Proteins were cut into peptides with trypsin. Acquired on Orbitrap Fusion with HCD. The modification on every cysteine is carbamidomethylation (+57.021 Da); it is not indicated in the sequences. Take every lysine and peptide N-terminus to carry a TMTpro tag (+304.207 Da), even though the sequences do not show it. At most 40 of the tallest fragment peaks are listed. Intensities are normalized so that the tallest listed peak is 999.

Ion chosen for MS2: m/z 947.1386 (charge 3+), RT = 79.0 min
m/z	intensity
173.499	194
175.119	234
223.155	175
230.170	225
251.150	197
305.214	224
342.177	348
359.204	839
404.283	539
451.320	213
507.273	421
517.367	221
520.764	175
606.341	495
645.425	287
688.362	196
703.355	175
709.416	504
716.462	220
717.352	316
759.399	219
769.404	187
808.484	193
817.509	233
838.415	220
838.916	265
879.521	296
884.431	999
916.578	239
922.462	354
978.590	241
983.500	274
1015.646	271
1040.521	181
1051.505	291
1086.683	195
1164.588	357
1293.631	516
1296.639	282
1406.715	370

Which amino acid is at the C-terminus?
Arginine, symbol R.

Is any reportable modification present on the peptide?
No modifications to list.

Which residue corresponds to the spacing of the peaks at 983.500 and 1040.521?
The difference is 57.021, which corresponds to glycine (G), residue mass 57.021.

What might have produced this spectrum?
SDVYDVGAGQHLELEYASLEPSR (high, 99%)

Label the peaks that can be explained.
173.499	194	?
175.119	234	y1
223.155	175	int HL-CO
230.170	225	?
251.150	197	int HL
305.214	224	cleaved tag
342.177	348	y3-NH3
359.204	839	y3
404.283	539	?
451.320	213	?
507.273	421	b2
517.367	221	?
520.764	175	?
606.341	495	b3
645.425	287	?
688.362	196	y6
703.355	175	?
709.416	504	?
716.462	220	?
717.352	316	b11 2+
759.399	219	y7
769.404	187	b4
808.484	193	?
817.509	233	?
838.415	220	b13 2+
838.916	265	b13 2+ isotope
879.521	296	?
884.431	999	b5
916.578	239	?
922.462	354	y8
978.590	241	?
983.500	274	b6
1015.646	271	?
1040.521	181	b7
1051.505	291	y9
1086.683	195	?
1164.588	357	y10
1293.631	516	y11
1296.639	282	b10
1406.715	370	y12
Probable second peptide in the scan: VLQATVVAVGSGGK, charge 2, m/z 947.58; its peaks: y1 451.320, b2 517.367, b3 645.425, y5 709.416, b4 716.462, y6 808.484, b5 817.509, y7 879.521, b6 916.578, y8 978.590, b7 1015.646, b8 1086.683